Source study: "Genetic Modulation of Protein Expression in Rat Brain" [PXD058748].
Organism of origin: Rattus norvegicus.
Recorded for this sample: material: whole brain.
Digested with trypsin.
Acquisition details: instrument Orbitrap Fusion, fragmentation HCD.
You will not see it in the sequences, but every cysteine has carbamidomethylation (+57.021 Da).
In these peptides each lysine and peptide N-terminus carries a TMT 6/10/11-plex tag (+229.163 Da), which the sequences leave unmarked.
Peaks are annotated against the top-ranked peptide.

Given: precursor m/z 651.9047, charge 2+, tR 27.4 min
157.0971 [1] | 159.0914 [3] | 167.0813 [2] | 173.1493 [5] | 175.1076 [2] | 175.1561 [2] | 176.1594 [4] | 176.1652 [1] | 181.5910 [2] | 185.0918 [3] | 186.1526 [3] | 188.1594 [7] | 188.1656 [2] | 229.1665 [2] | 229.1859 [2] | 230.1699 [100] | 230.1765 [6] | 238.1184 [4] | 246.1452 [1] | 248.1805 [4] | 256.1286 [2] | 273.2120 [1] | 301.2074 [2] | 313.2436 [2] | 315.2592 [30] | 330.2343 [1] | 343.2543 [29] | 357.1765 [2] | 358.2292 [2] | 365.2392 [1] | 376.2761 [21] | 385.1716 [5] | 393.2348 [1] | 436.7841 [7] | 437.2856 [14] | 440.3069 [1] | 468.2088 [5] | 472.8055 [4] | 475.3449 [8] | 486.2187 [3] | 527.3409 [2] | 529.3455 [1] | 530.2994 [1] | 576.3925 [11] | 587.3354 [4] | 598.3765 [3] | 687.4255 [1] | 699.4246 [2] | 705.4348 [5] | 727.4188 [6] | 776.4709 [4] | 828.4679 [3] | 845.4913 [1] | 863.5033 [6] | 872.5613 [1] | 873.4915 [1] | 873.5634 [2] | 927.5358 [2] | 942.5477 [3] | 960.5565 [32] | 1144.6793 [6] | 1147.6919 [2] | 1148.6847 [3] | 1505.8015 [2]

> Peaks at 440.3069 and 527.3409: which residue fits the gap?
Measured gap 87.0340 versus residue mass 87.0320: a match to serine (S).

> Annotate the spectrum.
376.28 y_1 +K | 475.34 y_2 +V | 576.39 y_3 +T | 705.43 y_4 +E | 776.47 y_5 +A | 863.50 y_6 +S | 960.56 y_7 +P | 343.25 b_1 +L | 440.31 b_2 +P | 527.34 b_3 +S | 598.38 b_4 +A | 727.42 b_5 +E | 828.47 b_6 +T | 927.54 b_7 +V | 687.43 y_4-H2O | 845.49 y_6-H2O | 942.55 y_7-H2O | 315.26 a_1 | 699.42 a_5 | 157.10 internal PS-CO | 167.08 internal PS-H2O | 185.09 internal PS | 238.12 internal PSA-H2O | 256.13 internal PSA | 385.17 internal PSAE | 486.22 internal PSAET | 230.17 intact tag

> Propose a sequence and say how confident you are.
LPSAETVK
Match confidence: 99%